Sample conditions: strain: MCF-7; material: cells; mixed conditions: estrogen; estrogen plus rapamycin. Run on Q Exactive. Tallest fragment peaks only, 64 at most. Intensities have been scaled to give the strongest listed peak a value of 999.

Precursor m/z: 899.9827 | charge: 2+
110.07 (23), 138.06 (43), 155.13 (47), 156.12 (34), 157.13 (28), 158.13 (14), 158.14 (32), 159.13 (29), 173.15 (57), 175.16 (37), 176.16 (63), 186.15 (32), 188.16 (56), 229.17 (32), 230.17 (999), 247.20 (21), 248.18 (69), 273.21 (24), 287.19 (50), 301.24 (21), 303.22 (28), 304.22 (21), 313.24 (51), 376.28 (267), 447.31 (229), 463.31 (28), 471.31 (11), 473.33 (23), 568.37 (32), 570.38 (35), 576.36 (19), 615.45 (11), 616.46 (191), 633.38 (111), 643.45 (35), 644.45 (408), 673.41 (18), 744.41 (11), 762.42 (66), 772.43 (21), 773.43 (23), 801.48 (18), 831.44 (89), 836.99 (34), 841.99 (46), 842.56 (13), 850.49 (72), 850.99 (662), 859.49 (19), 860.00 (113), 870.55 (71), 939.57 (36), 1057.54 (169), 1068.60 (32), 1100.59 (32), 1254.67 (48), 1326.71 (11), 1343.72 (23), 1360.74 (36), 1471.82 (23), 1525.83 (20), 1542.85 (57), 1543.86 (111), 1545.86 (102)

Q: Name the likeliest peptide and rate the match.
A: (tmt)-GK(tmt)PES(ph)EGEAK(tmt)
Match confidence: 99%

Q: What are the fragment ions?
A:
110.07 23 ?
138.06 43 ?
155.13 47 ?
156.12 34 ?
157.13 28 ?
158.13 14 ?
158.14 32 ?
159.13 29 ?
173.15 57 ?
175.16 37 ?
176.16 63 ?
186.15 32 ?
188.16 56 ?
229.17 32 ?
230.17 999 cleaved tag
247.20 21 ?
248.18 69 ?
273.21 24 ?
287.19 50 b1
301.24 21 ?
303.22 28 ?
304.22 21 ?
313.24 51 ?
376.28 267 y1
447.31 229 y2
463.31 28 ?
471.31 11 ?
473.33 23 ?
568.37 32 ?
570.38 35 ?
576.36 19 y3
615.45 11 ?
616.46 191 a2
633.38 111 y4
643.45 35 ?
644.45 408 b2
673.41 18 ?
744.41 11 y5-H2O
762.42 66 y5
772.43 21 ?
773.43 23 ?
801.48 18 ?
831.44 89 y6-H3PO4
836.99 34 ?
841.99 46 ?
842.56 13 ?
850.49 72 ?
850.99 662 precursor-H3PO4++
859.49 19 ?
860.00 113 ?
870.55 71 b4
939.57 36 b5-H3PO4
1057.54 169 y8-H3PO4
1068.60 32 b6-H3PO4
1100.59 32 ?
1254.67 48 b8-H3PO4
1326.71 11 ?
1343.72 23 ?
1360.74 36 ?
1471.82 23 ?
1525.83 20 ?
1542.85 57 ?
1543.86 111 ?
1545.86 102 ?

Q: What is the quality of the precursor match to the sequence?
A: Calculated m/z: 899.9814; error: +1.5 ppm.

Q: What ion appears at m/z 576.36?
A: The signal at m/z 576.36 is annotated y3: the last 3 residues (EAK), charge 1+.

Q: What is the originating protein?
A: Transcription elongation factor A protein-like 4 (TCEAL4, Q96EI5), residues 63 to 72.